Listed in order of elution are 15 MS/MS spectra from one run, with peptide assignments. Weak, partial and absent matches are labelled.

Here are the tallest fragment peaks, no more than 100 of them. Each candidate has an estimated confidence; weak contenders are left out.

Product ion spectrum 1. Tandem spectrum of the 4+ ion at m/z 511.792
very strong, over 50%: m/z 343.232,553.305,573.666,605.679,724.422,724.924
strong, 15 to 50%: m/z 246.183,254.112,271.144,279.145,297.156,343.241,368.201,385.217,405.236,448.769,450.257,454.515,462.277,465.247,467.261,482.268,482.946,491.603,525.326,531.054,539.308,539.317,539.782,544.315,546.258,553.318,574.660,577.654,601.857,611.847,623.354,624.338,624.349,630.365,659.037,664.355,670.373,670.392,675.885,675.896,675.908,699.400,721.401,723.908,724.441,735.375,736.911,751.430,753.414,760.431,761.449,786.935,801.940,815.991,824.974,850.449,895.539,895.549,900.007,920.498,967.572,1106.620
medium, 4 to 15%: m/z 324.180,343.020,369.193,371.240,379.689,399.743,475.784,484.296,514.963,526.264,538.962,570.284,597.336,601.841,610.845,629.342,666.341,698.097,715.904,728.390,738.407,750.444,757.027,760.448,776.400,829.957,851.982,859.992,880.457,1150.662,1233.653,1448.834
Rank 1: ASAPAQAPKGAQAPKGAQAPVK (confidence 0.99)
Mods: none | Calculated monoisotopic mass: 2043.1225 Da | Explained intensity: 31% | Backbone bonds with an ion: 11 of 21
Assigned peaks:
m/z 246.18: y2
m/z 297.16: int(PAQ)
m/z 343.23: y3
m/z 385.22: int(KGAQ)
m/z 399.74: y8++
m/z 465.25: int(PAQAP)
m/z 526.26: b6
m/z 539.31: y11-NH3++
m/z 539.78: b12++
m/z 553.31: int(PKGAQA)
m/z 605.68: y19+++
m/z 611.85: y13++
m/z 670.39: y7
m/z 675.90: y14++
m/z 715.90: y15-NH3++
m/z 724.42: y15++
m/z 724.92: y15++ isotope
m/z 751.43: y16-NH3++
m/z 895.54: y9

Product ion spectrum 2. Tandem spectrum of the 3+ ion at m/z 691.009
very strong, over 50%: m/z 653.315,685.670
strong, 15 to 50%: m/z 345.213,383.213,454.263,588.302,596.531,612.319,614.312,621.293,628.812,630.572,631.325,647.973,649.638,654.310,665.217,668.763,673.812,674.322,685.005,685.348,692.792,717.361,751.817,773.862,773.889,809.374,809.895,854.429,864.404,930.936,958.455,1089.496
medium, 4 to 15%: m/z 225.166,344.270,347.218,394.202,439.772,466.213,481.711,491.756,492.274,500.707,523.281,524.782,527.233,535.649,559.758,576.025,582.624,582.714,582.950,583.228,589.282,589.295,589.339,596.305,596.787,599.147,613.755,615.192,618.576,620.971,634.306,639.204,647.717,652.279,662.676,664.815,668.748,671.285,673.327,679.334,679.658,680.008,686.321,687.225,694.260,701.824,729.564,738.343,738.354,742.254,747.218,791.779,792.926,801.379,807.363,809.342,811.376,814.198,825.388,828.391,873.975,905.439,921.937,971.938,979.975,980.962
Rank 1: LPDKAAEEKMNQQGADTPK (confidence 0.99)
Mods: none | Calculated monoisotopic mass: 2070.0052 Da | Explained intensity: 29% | Backbone bonds with an ion: 13 of 18
Assigned peaks:
m/z 345.21: y3
m/z 454.26: b4
m/z 491.76: b9++
m/z 582.62: y16+++
m/z 588.30: y6
m/z 614.31: b11++
m/z 653.32: y18+++
m/z 664.82: y12-H2O++
m/z 673.81: y12++
m/z 685.01: precursor-H2O+++
m/z 738.34: y13++
m/z 773.86: y14++
m/z 809.37: y15++
m/z 854.43: b8
m/z 905.44: b17-H2O++
m/z 921.94: y17-H2O++
m/z 930.94: y17++
m/z 958.46: y9
m/z 1089.50: y10

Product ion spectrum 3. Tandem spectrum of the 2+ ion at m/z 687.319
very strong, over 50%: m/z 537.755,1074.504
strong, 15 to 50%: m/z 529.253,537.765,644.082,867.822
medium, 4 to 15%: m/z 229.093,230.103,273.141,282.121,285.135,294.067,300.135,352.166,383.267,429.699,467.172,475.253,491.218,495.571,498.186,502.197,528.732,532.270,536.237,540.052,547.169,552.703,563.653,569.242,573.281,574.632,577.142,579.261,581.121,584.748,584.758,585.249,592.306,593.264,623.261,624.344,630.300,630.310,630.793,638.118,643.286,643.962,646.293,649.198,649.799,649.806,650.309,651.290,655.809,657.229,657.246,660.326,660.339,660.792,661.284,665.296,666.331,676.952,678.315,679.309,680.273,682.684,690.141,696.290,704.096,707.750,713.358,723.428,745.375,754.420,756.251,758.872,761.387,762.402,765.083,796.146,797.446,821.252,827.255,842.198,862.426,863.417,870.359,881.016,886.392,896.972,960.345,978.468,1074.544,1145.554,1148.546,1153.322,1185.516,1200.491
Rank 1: NGGAPDTTARDELG (confidence 0.99)
Mods: none | Calculated monoisotopic mass: 1372.6219 Da | Explained intensity: 32% | Backbone bonds with an ion: 9 of 13
Assigned peaks:
m/z 229.09: b3
m/z 282.12: b4-H2O
m/z 300.14: b4
m/z 528.73: b11++
m/z 529.25: y10-NH3++
m/z 537.76: y10++
m/z 573.28: y11++
m/z 584.75: b12-NH3++
m/z 585.25: b12-NH3++ isotope
m/z 593.26: b12++
m/z 630.30: y13++
m/z 649.80: b13++
m/z 660.33: y6
m/z 678.32: precursor-H2O++
m/z 696.29: b8-H2O
m/z 761.39: y7
m/z 862.43: y8
m/z 1074.50: y10
m/z 1145.55: y11
m/z 1185.52: b12

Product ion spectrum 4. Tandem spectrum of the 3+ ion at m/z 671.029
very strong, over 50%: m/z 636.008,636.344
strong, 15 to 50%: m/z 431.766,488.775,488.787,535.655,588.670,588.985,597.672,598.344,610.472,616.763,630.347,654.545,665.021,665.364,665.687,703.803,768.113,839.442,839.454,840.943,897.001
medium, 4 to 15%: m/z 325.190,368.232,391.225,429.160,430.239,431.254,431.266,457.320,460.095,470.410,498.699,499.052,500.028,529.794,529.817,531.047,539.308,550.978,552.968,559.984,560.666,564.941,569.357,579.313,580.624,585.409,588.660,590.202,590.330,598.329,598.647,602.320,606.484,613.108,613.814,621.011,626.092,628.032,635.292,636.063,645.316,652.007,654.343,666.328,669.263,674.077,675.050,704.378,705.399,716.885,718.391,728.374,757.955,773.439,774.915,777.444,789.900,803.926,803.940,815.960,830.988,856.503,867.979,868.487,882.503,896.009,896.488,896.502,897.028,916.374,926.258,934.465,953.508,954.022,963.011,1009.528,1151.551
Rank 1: FEKKSLKDTTEKELLDS (confidence 0.90)
Mods: none | Calculated monoisotopic mass: 2010.0521 Da | Explained intensity: 13% | Backbone bonds with an ion: 9 of 16
Assigned peaks:
m/z 431.27: b7++
m/z 488.78: b8++
m/z 654.34: b11++
m/z 665.02: precursor-H2O+++
m/z 704.38: y6
m/z 718.39: b12++
m/z 803.93: y14++
m/z 839.45: b14++
m/z 867.98: y15++
m/z 868.49: y15++ isotope
m/z 934.47: y8
m/z 953.51: b16++

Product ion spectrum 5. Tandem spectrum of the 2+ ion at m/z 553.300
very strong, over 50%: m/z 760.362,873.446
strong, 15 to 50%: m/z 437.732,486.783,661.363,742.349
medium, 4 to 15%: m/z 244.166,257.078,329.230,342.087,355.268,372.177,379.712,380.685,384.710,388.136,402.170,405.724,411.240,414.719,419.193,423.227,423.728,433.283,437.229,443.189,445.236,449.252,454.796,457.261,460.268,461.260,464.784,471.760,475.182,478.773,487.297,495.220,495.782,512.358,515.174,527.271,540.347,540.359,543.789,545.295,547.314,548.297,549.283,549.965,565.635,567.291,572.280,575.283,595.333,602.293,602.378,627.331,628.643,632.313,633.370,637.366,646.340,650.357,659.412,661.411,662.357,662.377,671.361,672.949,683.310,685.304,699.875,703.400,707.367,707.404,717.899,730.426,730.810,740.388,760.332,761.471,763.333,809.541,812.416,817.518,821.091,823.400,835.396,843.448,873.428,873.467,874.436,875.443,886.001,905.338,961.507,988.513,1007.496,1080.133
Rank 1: DPAYKGQILT (confidence 0.99)
Mods: none | Calculated monoisotopic mass: 1104.5815 Da | Explained intensity: 32% | Backbone bonds with an ion: 6 of 9
Assigned peaks:
m/z 372.18: b7-NH3++
m/z 380.69: b7++
m/z 437.23: b8++
m/z 457.26: y4-NH3
m/z 486.78: y9-H2O++
m/z 495.78: y9++
m/z 575.28: b5
m/z 632.31: b6
m/z 659.41: y6
m/z 742.35: b7-H2O
m/z 760.36: b7
m/z 873.45: b8

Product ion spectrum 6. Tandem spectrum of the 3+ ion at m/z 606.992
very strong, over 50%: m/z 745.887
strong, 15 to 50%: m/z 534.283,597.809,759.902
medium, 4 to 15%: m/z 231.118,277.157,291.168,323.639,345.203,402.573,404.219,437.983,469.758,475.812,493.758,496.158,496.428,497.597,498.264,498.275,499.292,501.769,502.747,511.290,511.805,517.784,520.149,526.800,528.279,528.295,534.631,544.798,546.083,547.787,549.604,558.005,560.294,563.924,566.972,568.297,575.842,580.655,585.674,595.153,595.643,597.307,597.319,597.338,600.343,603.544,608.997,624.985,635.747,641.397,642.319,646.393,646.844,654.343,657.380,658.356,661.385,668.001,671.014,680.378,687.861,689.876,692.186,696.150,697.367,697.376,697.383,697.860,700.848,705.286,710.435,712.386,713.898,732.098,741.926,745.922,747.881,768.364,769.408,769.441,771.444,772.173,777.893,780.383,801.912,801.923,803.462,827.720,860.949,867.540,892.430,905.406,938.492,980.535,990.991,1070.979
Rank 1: VTQPTVGM[Oxidation]NFKTPRGAV (confidence 0.90)
Mods: oxidation on M8 | Calculated monoisotopic mass: 1817.9458 Da | Explained intensity: 19% | Backbone bonds with an ion: 6 of 16
Assigned peaks:
m/z 497.60: y14+++
m/z 499.29: y5
m/z 560.29: y10-NH3++
m/z 597.31: y11++
m/z 600.34: y6
m/z 646.84: y12++
m/z 697.37: y13++
m/z 700.85: b13-NH3++
m/z 710.44: y7-H2O
m/z 745.89: y14++

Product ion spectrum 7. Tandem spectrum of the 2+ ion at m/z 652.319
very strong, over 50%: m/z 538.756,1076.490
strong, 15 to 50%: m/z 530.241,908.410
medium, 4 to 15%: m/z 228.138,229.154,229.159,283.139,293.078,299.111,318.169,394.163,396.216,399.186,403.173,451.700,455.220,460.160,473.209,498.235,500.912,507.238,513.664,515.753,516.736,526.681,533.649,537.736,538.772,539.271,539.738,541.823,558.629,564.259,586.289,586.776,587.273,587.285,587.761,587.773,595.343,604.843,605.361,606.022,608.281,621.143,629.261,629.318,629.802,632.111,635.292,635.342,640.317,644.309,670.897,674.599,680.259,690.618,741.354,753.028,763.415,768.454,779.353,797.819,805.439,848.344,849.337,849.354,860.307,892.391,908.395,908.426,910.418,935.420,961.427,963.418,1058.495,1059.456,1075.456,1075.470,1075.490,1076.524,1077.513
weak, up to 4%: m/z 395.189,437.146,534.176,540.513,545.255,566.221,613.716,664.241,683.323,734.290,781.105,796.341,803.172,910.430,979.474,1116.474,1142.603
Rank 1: GGLPAPEHSDNPL (confidence 0.99)
Mods: none | Calculated monoisotopic mass: 1302.6204 Da | Explained intensity: 36% | Backbone bonds with an ion: 6 of 12
Assigned peaks:
m/z 228.14: b3
m/z 229.15: y2
m/z 395.19: int(PAPE)
m/z 530.24: y10-NH3++
m/z 538.76: y10++
m/z 545.26: y5
m/z 566.22: int(PEHSD)
m/z 586.29: y11-H2O++
m/z 586.78: b12++
m/z 587.27: b12++ isotope
m/z 587.77: b12++ 2nd isotope
m/z 680.26: int(PEHSDN)
m/z 741.35: b8-H2O
m/z 908.41: y8
m/z 961.43: b10
m/z 1058.50: y10-H2O
m/z 1059.46: y10-NH3
m/z 1075.49: b11
m/z 1076.49: y10

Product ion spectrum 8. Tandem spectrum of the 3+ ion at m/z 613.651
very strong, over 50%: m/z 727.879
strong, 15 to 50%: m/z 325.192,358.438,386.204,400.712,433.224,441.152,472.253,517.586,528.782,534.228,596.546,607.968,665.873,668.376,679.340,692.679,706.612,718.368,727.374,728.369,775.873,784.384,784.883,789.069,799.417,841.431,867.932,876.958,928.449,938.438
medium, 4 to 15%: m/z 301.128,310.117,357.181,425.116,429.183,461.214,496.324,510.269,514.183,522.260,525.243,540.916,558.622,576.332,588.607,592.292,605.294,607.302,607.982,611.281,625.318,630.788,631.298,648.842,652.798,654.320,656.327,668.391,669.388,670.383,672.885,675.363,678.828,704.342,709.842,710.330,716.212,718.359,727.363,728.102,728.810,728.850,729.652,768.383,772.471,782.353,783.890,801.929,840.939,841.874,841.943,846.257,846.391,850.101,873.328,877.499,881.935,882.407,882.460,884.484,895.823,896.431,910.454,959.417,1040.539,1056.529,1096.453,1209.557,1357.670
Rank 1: SALNPWNKEMGDHLVK (confidence 0.99)
Mods: none | Calculated monoisotopic mass: 1837.9145 Da | Explained intensity: 19% | Backbone bonds with an ion: 9 of 15
Assigned peaks:
m/z 386.20: b4
m/z 496.32: y4
m/z 528.78: y9++
m/z 607.97: precursor-NH3+++
m/z 668.38: y6
m/z 678.83: y11++
m/z 718.36: y12-H2O++
m/z 727.36: y12++
m/z 775.87: y13-NH3++
m/z 784.38: y13++
m/z 784.88: y13++ isotope
m/z 799.42: y7
m/z 840.94: y14++
m/z 867.93: y15-NH3++
m/z 910.45: y8-H2O
m/z 928.45: y8

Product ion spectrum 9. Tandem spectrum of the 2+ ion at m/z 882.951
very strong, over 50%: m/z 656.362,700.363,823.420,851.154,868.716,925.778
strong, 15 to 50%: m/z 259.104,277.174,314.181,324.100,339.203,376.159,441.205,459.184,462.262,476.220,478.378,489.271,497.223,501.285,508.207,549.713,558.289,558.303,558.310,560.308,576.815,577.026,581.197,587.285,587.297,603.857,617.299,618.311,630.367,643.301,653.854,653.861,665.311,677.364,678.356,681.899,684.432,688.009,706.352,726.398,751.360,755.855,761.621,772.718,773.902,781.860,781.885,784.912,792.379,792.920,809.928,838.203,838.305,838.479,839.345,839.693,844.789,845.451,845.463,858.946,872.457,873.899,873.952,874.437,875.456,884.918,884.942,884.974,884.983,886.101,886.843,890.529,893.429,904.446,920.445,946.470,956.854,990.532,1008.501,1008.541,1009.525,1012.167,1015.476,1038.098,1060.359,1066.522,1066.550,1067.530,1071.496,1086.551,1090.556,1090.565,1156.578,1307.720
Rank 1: [Acetyl]-SSGNAKIGYPAPNFKAT (confidence 0.90)
Mods: acetylation on the N-terminus | Calculated monoisotopic mass: 1763.8842 Da | Explained intensity: 15% | Backbone bonds with an ion: 5 of 16
Assigned peaks:
m/z 459.18: b5
m/z 653.86: y12++
m/z 677.36: y6
m/z 700.36: b7
m/z 823.42: b16++
m/z 845.45: y8
m/z 873.95: precursor-H2O++
m/z 874.44: precursor-NH3++
m/z 920.45: b9

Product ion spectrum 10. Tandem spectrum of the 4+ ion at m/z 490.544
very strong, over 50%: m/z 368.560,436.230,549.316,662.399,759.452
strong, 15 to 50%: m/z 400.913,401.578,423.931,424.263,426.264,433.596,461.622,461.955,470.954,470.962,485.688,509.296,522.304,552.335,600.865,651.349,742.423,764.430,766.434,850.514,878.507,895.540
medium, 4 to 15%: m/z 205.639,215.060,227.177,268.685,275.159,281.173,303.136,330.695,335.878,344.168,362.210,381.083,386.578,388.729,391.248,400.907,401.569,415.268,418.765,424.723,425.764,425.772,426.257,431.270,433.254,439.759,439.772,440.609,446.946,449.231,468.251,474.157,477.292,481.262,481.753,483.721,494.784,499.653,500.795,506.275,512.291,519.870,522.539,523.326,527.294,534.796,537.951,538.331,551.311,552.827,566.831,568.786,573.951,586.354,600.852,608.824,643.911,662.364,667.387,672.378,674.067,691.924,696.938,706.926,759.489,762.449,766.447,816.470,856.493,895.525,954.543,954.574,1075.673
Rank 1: QIVHALPVLMAVLAANVIS (confidence 0.60)
Assigned peaks:
m/z 275.16: b5++
m/z 477.29: b9-H2O++
m/z 512.29: int(PVLMA)
m/z 549.32: b5
m/z 662.40: b6
m/z 742.42: b7-NH3
m/z 759.45: b7
m/z 850.51: y17-H2O++
m/z 954.57: b9-NH3

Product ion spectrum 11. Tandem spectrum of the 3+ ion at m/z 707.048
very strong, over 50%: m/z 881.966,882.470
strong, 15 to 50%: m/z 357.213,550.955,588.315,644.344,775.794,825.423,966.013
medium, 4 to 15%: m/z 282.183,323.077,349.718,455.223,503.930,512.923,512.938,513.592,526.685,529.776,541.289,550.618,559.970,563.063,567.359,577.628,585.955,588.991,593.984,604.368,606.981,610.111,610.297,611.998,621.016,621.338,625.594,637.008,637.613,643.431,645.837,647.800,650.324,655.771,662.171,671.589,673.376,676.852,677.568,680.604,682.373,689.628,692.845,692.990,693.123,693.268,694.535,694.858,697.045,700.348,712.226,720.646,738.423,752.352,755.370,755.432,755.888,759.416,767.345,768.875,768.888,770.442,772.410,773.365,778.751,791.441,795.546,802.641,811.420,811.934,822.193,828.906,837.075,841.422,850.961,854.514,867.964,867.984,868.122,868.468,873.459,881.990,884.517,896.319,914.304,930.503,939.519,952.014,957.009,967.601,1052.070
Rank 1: [Acetyl]-SSKQHYVKLNDGHLIPALG (confidence 0.98)
Mods: acetylation on the N-terminus | Calculated monoisotopic mass: 2118.1222 Da | Explained intensity: 38% | Backbone bonds with an ion: 9 of 18
Assigned peaks:
m/z 282.18: int(IPA)
m/z 357.21: y4
m/z 455.22: b4-H2O
m/z 610.30: b5
m/z 700.35: b12++
m/z 755.43: y14++
m/z 768.88: b13++
m/z 773.37: b6
m/z 825.42: b14++
m/z 873.46: b15-NH3++
m/z 881.97: b15++
m/z 882.47: b15++ isotope
m/z 930.50: b16++
m/z 952.01: y17++
m/z 957.01: b17-H2O++
m/z 966.01: b17++

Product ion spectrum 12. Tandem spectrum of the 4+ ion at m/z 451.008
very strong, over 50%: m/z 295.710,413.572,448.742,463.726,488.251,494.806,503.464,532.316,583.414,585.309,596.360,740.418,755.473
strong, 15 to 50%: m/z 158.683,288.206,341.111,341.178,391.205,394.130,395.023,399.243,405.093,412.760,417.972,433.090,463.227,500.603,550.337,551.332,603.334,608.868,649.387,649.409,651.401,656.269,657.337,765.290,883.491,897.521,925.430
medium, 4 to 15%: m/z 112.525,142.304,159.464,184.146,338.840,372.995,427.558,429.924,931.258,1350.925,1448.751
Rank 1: PPKFDPNEVKVVYLR (confidence 0.90)
Mods: none | Calculated monoisotopic mass: 1799.9934 Da | Explained intensity: 20% | Backbone bonds with an ion: 5 of 14
Assigned peaks:
m/z 288.21: y2
m/z 463.23: b8++
m/z 494.81: y8-NH3++
m/z 550.34: y4
m/z 551.33: y9-H2O++
m/z 585.31: b5
m/z 608.87: y10++
m/z 649.41: y5

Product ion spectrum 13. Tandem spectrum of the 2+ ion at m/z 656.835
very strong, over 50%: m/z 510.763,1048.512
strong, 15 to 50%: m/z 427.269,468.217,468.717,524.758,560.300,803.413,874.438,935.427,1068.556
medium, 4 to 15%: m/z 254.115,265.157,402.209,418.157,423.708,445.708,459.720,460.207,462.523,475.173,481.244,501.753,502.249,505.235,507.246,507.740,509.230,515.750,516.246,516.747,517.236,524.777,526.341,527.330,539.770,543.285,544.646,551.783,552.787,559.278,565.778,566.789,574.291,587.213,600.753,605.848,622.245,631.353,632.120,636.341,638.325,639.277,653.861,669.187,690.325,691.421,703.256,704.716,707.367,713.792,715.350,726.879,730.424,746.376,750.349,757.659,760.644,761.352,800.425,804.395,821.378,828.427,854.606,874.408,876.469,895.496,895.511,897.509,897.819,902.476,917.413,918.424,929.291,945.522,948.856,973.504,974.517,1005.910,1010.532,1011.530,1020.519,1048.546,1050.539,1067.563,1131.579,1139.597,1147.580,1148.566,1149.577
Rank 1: SSAGDGFKANLVF (confidence 0.99)
Mods: none | Calculated monoisotopic mass: 1311.6459 Da | Explained intensity: 40% | Backbone bonds with an ion: 10 of 12
Assigned peaks:
m/z 265.16: y2
m/z 418.16: b5
m/z 427.27: int(KANL)
m/z 468.22: b10++
m/z 475.17: b6
m/z 515.75: b11-H2O++
m/z 516.25: b11-NH3++
m/z 516.75: b11-NH3++ isotope
m/z 524.76: b11++
m/z 565.78: b12-NH3++
m/z 574.29: b12++
m/z 622.25: b7
m/z 691.42: y6
m/z 750.35: b8
m/z 821.38: b9
m/z 895.51: y8
m/z 917.41: b10-H2O
m/z 935.43: b10
m/z 1010.53: y9
m/z 1011.53: y9 isotope
m/z 1020.52: a11
m/z 1048.51: b11
m/z 1050.54: y10-NH3
m/z 1067.56: y10
m/z 1147.58: b12

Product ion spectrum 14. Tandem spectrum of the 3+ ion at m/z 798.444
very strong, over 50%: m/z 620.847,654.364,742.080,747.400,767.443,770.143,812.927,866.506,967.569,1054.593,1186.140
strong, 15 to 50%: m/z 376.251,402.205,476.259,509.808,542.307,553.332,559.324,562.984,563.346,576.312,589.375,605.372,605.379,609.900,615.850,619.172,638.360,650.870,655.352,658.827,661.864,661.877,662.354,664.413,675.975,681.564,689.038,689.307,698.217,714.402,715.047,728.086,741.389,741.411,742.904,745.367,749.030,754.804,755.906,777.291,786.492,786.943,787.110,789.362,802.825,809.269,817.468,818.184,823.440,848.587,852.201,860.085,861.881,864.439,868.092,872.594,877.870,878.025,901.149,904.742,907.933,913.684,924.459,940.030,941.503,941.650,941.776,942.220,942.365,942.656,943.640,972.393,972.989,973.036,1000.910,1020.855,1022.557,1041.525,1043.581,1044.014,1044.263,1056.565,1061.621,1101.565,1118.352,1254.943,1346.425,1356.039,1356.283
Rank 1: AVHASLDKFLASVSTVLTSKYR (confidence 0.45); else AVHASLDKFIASVSTVLTSKYR (confidence 0.45)
I/L variants: identical fragment masses.
Assigned peaks, assuming the first:
m/z 476.26: b9-H2O++
m/z 620.85: b12++
m/z 654.36: y5
m/z 661.86: b13-NH3++
m/z 755.91: b15-NH3++
m/z 767.44: y6
m/z 866.51: y7
m/z 967.57: y8
m/z 1043.58: y19++
m/z 1054.59: y9

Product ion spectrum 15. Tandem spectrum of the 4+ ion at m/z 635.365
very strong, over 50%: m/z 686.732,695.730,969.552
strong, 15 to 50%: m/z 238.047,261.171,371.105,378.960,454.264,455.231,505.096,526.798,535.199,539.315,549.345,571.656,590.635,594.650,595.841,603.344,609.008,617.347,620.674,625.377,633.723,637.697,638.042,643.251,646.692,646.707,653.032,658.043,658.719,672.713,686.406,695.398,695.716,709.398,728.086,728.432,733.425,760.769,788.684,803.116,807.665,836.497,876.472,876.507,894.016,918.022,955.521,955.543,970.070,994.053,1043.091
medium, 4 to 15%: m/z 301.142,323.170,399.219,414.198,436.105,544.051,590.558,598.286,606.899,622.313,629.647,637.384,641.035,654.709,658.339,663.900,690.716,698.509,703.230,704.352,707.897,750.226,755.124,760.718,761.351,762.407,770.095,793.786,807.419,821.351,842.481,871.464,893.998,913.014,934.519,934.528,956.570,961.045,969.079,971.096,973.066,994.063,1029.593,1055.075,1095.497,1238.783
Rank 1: VAQDTKNILEKILRDSIFPPQI (confidence 0.60)
Assigned peaks:
m/z 414.20: b4
m/z 454.26: y4
m/z 609.01: b16+++
m/z 646.71: b17+++
m/z 695.73: b18+++
m/z 728.09: b19+++
m/z 803.12: b21+++
m/z 913.01: b16++
m/z 961.05: b17-NH3++
m/z 969.55: b17++
m/z 1043.09: b18++

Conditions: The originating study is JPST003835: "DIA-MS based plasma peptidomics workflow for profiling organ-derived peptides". Taxon: Mus musculus. Endogenous peptide extraction from mouse plasma (6 µL equivalent) and organs (400 µg equivalent); timsTOF HT LC-MS with DDA and DIA acquisition; some liver DDA runs compare precursor charge ranges 1-5 and 2-5. Sample details: material: liver; extract: endogenous peptide extract. The spectra come from peptides that were not subjected to protease digestion. The spectra were recorded on timsTOF HT.